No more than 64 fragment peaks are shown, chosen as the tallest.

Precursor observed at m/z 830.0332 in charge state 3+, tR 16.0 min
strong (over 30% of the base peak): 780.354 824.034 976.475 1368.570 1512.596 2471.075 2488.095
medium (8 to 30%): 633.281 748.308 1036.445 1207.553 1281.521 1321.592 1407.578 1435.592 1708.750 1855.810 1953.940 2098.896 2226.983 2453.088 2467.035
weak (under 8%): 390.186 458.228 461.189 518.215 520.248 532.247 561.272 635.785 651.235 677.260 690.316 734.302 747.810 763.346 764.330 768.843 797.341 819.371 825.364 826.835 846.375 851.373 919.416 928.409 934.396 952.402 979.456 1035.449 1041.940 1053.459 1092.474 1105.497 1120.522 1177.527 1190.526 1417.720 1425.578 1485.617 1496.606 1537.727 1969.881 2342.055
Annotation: 633.281 y5, 780.354 y6 +F, 976.475 y8 +PV, 532.247 y9^2+ +S, 1120.522 y10 +G, 1207.553 y11 +S, 1321.592 y12 +N, 768.843 y15^2+ +TGG, 819.371 y16^2+ +T, 919.416 y18^2+ +LS, 651.235 b5, 764.330 b6 +L, 851.373 b7 +S, 952.402 b8 +T, 1053.459 b9 +T, 1281.521 b12 +GGN, 1368.570 b13 +S, 1425.578 b14 +G, 1708.750 b17 +SPV, 1855.810 b18 +F, 1969.881 b19 +N, 2098.896 b20 +E, 2226.983 b21 +K, 1190.526 y11-17, 518.215 b4-18, 934.396 b8-18, 1035.449 b9-18, 1036.445 b9-17, 1092.474 b10-18, 1407.578 b14-18, 1105.497 b21-17^2+, 824.034 precursor-18^3+, 2488.095 precursor
Match: [Acetyl]-AMQYDLSTTGGNSGSPVFNEKNE [very low, 30%]

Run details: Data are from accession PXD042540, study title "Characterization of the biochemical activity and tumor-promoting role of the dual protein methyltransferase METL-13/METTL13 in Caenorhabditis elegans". Origin (species): Caenorhabditis elegans. Digested with Glu-C.